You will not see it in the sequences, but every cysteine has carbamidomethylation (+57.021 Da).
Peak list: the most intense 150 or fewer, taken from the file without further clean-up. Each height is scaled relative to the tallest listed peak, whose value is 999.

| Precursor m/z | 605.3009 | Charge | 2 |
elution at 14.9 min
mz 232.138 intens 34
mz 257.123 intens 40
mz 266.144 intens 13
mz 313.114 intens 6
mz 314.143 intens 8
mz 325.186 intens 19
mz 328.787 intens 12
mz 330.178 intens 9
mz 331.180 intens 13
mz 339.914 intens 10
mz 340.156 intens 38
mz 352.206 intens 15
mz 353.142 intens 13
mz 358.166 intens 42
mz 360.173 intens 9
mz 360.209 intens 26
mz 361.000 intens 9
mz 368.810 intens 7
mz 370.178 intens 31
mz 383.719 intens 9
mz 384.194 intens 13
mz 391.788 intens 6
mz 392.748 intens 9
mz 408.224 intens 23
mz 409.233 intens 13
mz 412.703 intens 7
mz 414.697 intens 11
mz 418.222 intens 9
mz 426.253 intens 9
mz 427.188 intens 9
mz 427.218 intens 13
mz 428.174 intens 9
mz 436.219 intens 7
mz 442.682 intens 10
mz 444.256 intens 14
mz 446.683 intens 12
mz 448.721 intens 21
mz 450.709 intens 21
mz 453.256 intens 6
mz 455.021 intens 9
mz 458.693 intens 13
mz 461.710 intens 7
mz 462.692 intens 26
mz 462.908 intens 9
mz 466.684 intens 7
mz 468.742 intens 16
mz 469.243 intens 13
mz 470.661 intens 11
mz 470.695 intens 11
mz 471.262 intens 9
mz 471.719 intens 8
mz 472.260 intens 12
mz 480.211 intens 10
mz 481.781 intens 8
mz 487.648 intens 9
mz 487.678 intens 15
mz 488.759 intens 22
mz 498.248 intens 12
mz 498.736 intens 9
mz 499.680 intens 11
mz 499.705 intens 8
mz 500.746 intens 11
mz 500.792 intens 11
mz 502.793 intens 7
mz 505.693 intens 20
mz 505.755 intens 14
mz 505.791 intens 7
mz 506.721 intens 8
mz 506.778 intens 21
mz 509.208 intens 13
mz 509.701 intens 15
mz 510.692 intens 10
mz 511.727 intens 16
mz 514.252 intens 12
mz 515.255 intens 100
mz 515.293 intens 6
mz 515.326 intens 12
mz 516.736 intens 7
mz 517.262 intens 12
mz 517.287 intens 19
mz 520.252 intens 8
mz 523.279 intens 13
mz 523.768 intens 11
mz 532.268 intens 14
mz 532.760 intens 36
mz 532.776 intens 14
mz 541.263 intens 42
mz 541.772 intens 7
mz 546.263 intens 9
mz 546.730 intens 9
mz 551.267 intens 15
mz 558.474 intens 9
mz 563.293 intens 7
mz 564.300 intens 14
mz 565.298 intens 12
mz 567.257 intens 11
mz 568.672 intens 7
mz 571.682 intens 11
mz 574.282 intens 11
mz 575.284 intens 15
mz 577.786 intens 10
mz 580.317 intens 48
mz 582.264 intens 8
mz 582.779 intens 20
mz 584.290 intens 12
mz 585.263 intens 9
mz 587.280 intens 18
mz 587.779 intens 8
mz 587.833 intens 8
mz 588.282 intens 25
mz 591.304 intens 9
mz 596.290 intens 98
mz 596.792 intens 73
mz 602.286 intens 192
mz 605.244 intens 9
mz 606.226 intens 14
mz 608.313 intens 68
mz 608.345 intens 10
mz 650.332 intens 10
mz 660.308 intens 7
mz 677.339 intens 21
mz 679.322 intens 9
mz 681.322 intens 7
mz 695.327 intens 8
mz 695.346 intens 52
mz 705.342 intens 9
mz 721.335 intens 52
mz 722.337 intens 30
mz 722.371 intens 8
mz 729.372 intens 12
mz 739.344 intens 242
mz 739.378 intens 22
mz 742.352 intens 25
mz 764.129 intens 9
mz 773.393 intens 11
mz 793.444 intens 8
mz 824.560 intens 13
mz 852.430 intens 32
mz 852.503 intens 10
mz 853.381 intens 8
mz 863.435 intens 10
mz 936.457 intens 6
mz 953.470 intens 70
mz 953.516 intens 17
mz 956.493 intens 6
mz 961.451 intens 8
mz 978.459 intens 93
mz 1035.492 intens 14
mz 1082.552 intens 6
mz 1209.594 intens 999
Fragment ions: 232.14 [y2] | 515.26 [y5] | 602.29 [y6] | 739.34 [y7] | 370.18 [y7++] | 852.43 [y8] | 953.47 [y9] | 541.26 [y10++] | 257.12 [b3] | 358.17 [b4] | 471.26 [b5] | 608.31 [b6] | 695.35 [b7] | 863.44 [b9] | 978.46 [b10] | 1035.49 [b11] | 585.26 [y6-NH3] | 721.34 [y7-H2O] | 936.46 [y9-NH3] | 532.27 [y10-H2O++] | 532.76 [y10-NH3++] | 340.16 [b4-H2O] | 677.34 [b7-H2O] | 330.18 [a4] | 580.32 [a6] | 596.29 [parent-H2O++] | 1209.59 [parent] | 596.79 [parent-H2O++ isotope] | 722.34 [y7-H2O isotope]
First choice: GAQTLHSPADGR
Posterior probability: 0.99
Elemental formula: C49H80N18O18; Theoretical neutral mass: 1208.5898 Da; Precursor error: -2.1 ppm; Bonds covered: 9 of 11; From protein: TonB-dependent receptor (CCNA_01859, A0A0H3C8C8); Residues: 656-667; Measured neutral mass: 1208.587 Da; Order taken from the database: G1-A2, P8-A9

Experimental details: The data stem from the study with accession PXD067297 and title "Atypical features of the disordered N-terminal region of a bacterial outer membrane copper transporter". The sample analysed here came from Caulobacter vibrioides NA1000. Sample conditions: strain: NA1000; medium: PYE. Digested with trypsin. The spectra were recorded on timsTOF Pro.